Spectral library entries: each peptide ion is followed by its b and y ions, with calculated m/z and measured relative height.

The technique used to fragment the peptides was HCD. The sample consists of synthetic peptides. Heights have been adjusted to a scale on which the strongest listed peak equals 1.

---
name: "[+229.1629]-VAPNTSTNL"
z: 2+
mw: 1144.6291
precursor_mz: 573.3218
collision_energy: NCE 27
mass_to_charge: [132.102,246.145,329.239,347.193,400.276,611.371,712.419,799.451,900.499,1014.542]
RelativeIntensity: [0.080,0.820,0.130,0.250,0.640,0.840,0.810,0.950,1.000,0.130]
label: ["y1","y2","b1","y3","b2","b4","b5","b6","b7","b8"]

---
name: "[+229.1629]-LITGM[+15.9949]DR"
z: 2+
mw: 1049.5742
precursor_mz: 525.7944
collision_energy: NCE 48
mass_to_charge: [175.119,290.146,343.254,456.338,557.386,614.407]
RelativeIntensity: [1.000,0.210,0.760,0.320,0.130,0.200]
label: ["y1","y2","b1","b2","b3","b4"]

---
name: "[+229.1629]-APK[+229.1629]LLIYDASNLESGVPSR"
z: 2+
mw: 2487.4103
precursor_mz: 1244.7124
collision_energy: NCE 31
mass_to_charge: [175.119,301.207,359.204,602.326,731.368,755.518,844.452,868.602,944.053,981.686,1016.080,1045.527,1065.614,1094.612,1116.564,1231.591,1257.833,1372.860,1394.655,1507.739,1620.823]
RelativeIntensity: [0.070,0.340,0.180,0.200,0.030,0.070,0.030,0.110,0.030,0.160,0.040,0.030,0.090,1.000,0.590,0.080,0.050,0.370,0.120,0.070,0.070]
label: ["y1","b1","y3","y6","y7","b3","y8","b4","b13^2","b5","b15^2","y10","b16^2","y18^2","y11","y12","b7","b8","y13","y14","y15"]

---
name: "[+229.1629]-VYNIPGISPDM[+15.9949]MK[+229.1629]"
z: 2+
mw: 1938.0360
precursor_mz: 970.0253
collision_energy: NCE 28
mass_to_charge: [329.239,492.302,606.345,654.352,719.429,866.431,953.463,986.587,1073.619,1220.622,1285.699]
RelativeIntensity: [0.188,0.125,0.375,0.125,1.000,0.125,0.188,0.188,0.062,0.688,0.062]
label: ["b1","b2","b3","y3","b4","y5","y6","b7","b8","y9","b10"]

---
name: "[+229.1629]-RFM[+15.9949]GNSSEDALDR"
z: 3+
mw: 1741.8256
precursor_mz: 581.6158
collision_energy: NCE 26
mass_to_charge: [175.119,474.267,577.777,589.294,635.290,670.809,727.351,784.864]
RelativeIntensity: [0.700,0.600,0.100,0.100,1.000,0.200,0.100,0.800]
label: ["y1","y4","b8^2","y5","b9^2","b10^2","b11^2","b12^2"]

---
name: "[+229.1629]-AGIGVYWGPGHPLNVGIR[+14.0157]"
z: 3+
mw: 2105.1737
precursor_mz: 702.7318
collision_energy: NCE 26
mass_to_charge: [189.135,359.240,391.748,460.277,471.313,488.788,537.314,565.825,572.352,627.403,658.865,662.854,740.396,782.488,790.466,902.988,903.494,919.547,959.530,976.545,1033.567,1073.621,1130.620,1187.641]
RelativeIntensity: [0.100,0.050,0.080,0.080,0.050,0.030,0.460,0.280,0.030,0.210,0.130,0.800,0.080,1.000,0.290,0.070,0.030,0.050,0.050,0.200,0.170,0.040,0.100,0.090]
label: ["y1","y3","y7^2","y8^2","b3","y9^2","y10^2","y11^2","y5","b5","y12^2","b11^2","y13^2","y7","b6","b16^2","y17^2","y8","b17^2","b7","b8","y10","b9","b10"]

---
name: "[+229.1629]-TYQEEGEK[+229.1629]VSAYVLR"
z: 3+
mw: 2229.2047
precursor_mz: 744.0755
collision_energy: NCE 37
mass_to_charge: [175.119,288.203,331.218,494.281,550.335,582.869,621.372,622.340,675.901,708.404,712.377,740.422,751.382,761.911,804.943,805.427,807.472,840.946,868.973,880.425,922.478,937.446,950.504,972.012,1028.554,1066.489,1350.794]
RelativeIntensity: [1.000,0.118,0.353,0.235,0.059,0.235,0.118,0.235,0.471,0.294,0.412,0.294,0.353,0.235,0.177,0.353,0.177,0.647,0.177,0.235,0.706,0.059,0.353,0.294,0.412,0.177,0.059]
label: ["y1","y2","b1","b2","y4","y8^2","y5","b3","y10^2","y6","b8^2","y11^2","b4","b9^2","y12^2","b10^2","y7","b11^2","y13^2","b5","b12^2","b6","y14^2","b13^2","b14^2","b7","y10"]